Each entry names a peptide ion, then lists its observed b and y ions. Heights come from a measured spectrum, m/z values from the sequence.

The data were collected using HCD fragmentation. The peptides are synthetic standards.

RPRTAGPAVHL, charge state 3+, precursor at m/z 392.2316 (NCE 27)
132.102	3	y1
268.663	1	y5^2
269.161	14	y2
320.188	1	b6^2
368.229	1	y3
404.233	28	b8^2
453.767	100	b9^2
509.793	2	y10^2
522.297	16	b10^2
807.458	3	b8
906.527	2	b9

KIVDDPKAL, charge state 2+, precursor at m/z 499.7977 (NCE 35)
132.102	21	y1
203.139	19	y2
242.186	13	b2
331.234	13	y3
341.255	10	b3
398.732	2	b7^2
428.287	100	y4
434.250	8	b8^2
456.282	11	b4
543.314	15	y5
571.309	68	b5
658.341	6	y6
668.361	6	b6
757.409	31	y7
796.456	10	b7
870.493	15	y8

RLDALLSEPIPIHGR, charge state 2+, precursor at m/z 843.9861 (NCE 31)
175.119	23	y1
232.140	9	y2
270.192	9	b2
369.199	9	y3
385.219	100	b3
456.257	6	b4
569.341	4	b5
579.336	22	y5
603.348	3	b11^2
682.425	6	b6
728.420	8	b13^2
756.930	6	b14^2
765.936	9	y14^2
769.457	4	b7
789.473	64	y7
898.499	47	b8
918.516	7	y8
1005.548	17	y9
1108.636	26	b10
1118.632	14	y10
1231.716	10	y11
1302.753	68	y12
1318.773	16	b12
1417.780	9	y13
1512.853	11	b14
1530.864	14	y14

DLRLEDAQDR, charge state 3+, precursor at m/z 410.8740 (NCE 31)
175.119	100	y1
193.113	2	b3^2
229.118	10	b2
245.124	3	y4^2
290.146	70	y2
314.177	2	b5^2
385.219	60	b3
418.204	100	y3
489.242	69	y4
498.303	30	b4
501.752	72	y8^2
558.294	13	y9^2
604.269	63	y5
627.346	44	b5
733.311	9	y6
742.373	97	b6
813.410	10	b7